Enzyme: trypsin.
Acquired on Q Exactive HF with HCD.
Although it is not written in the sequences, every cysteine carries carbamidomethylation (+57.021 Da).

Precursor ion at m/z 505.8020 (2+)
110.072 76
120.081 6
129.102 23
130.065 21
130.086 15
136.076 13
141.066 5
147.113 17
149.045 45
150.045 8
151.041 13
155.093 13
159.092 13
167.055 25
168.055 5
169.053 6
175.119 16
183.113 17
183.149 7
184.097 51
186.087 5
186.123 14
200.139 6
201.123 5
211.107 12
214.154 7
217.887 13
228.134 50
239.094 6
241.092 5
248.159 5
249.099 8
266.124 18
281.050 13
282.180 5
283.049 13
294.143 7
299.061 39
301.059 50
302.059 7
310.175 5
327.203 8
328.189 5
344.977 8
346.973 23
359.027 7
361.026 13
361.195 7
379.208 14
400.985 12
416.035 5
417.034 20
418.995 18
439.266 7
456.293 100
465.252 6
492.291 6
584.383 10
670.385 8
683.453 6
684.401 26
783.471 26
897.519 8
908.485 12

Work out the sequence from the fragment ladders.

Precursor m/z = 505.8020, charge = 2+, neutral mass = 1009.589 Da.

The y-ion series, read from the C-terminus, with a start of 19.018 (water plus a proton):
y1 175.119: +156.101 = R
y 456.293: +281.174 = a gap, left open
y 684.401: +228.108 = a mass that would fit D + L/I, or E + V, or M + P
y 783.471: +99.070 = V
y 897.519: +114.048 = N
The whole peptide (MH+) lies 113.08 above the last y ion, matching L/I

Stepping through the b ions from the N-terminus, beginning from a proton (1.007):
b2 228.134: +227.127 = a mass that would fit A + R, or L/I + N, or Q + V
b3 327.203: +99.069 = V

That gives LNV<gap 228.108><gap 281.174>R; these steps do not settle the rest. L = Leu or Ile.

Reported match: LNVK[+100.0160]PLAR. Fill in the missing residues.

K[+100.0160] weighs 228.111, for the gap of 228.108.
PLA weighs 281.174, for the gap of 281.174.
Whole peptide: calculated 1009.592 Da, measured 1009.589.

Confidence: very high
Fragment ions: 175.119: y1, 200.139: a2, 211.107: b2-17, 228.134: b2, 282.180: PLA internal, 310.175: b3-17, 327.203: b3, 439.266: y4-17, 456.293: y4, 684.401: y5, 783.471: y6, 897.519: y7